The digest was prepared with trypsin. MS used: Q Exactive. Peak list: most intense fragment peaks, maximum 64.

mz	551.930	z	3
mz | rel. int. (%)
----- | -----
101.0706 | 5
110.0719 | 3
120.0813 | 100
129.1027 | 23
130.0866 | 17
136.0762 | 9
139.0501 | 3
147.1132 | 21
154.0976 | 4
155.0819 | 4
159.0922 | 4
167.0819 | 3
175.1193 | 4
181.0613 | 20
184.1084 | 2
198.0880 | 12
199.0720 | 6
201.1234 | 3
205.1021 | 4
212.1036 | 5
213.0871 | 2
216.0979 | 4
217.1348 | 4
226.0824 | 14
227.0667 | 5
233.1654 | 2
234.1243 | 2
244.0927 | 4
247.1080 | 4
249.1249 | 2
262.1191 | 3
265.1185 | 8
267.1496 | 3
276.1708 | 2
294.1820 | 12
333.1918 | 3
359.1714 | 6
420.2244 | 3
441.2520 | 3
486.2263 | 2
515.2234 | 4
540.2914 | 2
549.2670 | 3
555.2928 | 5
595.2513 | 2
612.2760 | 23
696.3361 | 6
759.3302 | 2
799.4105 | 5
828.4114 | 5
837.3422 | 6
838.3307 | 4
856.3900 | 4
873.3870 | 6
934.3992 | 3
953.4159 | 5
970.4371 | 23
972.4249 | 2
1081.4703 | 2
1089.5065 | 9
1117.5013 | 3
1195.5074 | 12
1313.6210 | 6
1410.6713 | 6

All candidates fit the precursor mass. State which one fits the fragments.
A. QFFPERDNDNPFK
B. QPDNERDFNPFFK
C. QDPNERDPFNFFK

Which one? C, QDPNERDPFNFFK. How many b and y ions match? 2 for A, 5 for B and 8 for C.

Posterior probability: 0.99
Identified fragments:
101.0706 → a1
120.0813 → immonium F
129.1027 → y1-H2O
130.0866 → y1-NH3
147.1132 → y1
184.1084 → int. PN-CO
212.1036 → int. PN
213.0871 → int. DP
216.0979 → a2
226.0824 → b2-H2O
227.0667 → b2-NH3
234.1243 → int. FN-CO
244.0927 → b2
262.1191 → int. FN
276.1708 → y2-H2O
294.1820 → y2
359.1714 → int. PFN
441.2520 → y3
515.2234 → int. NERD
555.2928 → y4
612.2760 → int. PNERD
799.4105 → y6
837.3422 → b7-H2O
838.3307 → b7-NH3
934.3992 → b8-H2O
1081.4703 → b9-H2O
1195.5074 → b10-H2O
1313.6210 → y10
1410.6713 → y11